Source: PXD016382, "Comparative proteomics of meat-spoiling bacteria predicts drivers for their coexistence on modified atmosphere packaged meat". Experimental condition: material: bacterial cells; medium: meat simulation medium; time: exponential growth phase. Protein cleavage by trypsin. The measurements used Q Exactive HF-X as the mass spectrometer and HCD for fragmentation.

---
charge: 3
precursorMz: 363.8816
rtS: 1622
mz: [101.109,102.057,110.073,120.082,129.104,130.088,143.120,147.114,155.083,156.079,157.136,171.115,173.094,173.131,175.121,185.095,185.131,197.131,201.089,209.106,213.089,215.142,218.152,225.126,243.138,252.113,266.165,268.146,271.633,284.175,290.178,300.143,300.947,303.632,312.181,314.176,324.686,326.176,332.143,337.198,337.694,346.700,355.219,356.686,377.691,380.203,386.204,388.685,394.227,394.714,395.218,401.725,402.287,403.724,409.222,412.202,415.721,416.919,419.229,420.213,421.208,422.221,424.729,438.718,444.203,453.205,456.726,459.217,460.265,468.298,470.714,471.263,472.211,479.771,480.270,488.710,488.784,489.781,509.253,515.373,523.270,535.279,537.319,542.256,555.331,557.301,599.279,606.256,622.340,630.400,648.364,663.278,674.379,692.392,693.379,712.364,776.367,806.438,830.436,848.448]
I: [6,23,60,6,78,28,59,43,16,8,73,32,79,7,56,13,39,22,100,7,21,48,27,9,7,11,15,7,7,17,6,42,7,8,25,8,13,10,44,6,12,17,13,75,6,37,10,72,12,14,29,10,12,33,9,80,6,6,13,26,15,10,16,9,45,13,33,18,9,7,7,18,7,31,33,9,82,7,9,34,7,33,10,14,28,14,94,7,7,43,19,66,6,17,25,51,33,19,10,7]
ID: LGINHSLAHK (moderate); LGINHSIAHK (very low)
Assigned peaks (first sequence): 147.114 = y1; 284.175 = y2; 468.298 = y4; 555.331 = y5; 692.392 = y6; 346.700 = y6 2+; 806.438 = y7; 403.724 = y7 2+; 460.265 = y8 2+; 171.115 = b2; 622.340 = b6; 129.104 = y1-H2O; 130.088 = y1-NH3; 266.165 = y2-H2O; 537.319 = y5-H2O; 674.379 = y6-H2O; 337.694 = y6-H2O 2+; 394.714 = y7-H2O 2+; 479.771 = y9-H2O 2+; 395.218 = b8-NH3 2+; 143.120 = a2; 101.109 = K immonium; 110.073 = H immonium; 480.270 = y9-H2O 2+ isotope